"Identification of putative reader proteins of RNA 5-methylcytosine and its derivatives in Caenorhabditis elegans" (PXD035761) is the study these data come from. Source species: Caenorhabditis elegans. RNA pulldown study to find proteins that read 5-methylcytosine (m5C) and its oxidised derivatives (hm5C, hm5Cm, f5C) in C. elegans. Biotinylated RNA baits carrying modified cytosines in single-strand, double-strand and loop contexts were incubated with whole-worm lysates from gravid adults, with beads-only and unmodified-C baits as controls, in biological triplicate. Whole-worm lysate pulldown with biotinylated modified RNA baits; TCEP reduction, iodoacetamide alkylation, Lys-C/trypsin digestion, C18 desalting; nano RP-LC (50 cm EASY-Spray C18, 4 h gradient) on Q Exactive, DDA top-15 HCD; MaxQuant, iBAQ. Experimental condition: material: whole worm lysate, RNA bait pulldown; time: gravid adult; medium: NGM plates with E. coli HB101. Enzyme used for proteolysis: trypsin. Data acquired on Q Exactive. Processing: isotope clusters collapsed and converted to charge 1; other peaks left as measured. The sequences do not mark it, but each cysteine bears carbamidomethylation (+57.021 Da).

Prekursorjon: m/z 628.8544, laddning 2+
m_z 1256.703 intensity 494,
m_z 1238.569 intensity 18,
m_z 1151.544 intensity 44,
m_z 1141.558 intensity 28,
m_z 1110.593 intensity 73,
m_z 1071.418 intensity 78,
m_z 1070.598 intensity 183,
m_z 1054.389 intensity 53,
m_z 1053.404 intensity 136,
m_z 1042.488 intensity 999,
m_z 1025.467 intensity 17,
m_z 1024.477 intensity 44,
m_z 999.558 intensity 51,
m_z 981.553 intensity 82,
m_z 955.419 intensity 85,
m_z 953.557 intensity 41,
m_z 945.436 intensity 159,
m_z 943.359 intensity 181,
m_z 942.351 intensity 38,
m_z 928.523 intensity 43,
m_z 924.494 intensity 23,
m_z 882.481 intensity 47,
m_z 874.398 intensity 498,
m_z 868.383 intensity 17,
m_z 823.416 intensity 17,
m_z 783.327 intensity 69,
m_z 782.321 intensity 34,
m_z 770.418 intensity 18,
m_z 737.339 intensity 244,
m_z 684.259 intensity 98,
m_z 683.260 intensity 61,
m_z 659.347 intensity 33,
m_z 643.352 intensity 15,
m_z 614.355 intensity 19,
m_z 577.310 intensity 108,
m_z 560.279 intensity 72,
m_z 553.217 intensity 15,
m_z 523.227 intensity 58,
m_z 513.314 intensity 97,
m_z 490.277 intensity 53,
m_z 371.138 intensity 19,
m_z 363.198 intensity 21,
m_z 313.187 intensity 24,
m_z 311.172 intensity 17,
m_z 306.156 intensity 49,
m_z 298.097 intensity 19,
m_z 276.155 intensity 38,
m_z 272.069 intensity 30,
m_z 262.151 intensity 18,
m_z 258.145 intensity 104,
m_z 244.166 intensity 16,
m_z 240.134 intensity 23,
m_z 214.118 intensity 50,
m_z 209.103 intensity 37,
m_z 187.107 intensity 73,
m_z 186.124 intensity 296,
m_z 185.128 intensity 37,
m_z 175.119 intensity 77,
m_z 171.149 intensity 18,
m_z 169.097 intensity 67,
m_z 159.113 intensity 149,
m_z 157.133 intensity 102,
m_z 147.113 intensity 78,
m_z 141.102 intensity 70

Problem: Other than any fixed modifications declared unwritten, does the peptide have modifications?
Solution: No.

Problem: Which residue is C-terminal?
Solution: Lysine, i.e. K.

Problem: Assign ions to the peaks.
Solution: y1 +K at 147.11 | y2 +E at 276.16 | y6 at 614.36 | y9 +SAR at 928.52 | y10 +A at 999.56 | y11 +A at 1070.60 | b2 +SV at 187.11 | b3 +A at 258.15 | b7 at 643.35 | b10 +PAA at 882.48 | b11 +V at 981.55 | b12 +E at 1110.59 | b2-H2O at 169.10 | b3-H2O at 240.13 | b4-H2O at 311.17 | a2 at 159.11 | a11 at 953.56 | parent at 1256.70

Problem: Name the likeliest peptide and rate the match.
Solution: SVAASARPAAVEK
Probability correct: 99%
Other contenders: n/a

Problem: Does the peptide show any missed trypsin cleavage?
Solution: Zero missed sites.

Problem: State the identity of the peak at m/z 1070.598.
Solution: Ion: y11. m/z: 1070.598. Corresponds to the last 11 residues (AASARPAAVEK), charge 1+.

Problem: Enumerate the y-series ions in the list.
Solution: y1, y2, y6, y9, y10 and y11.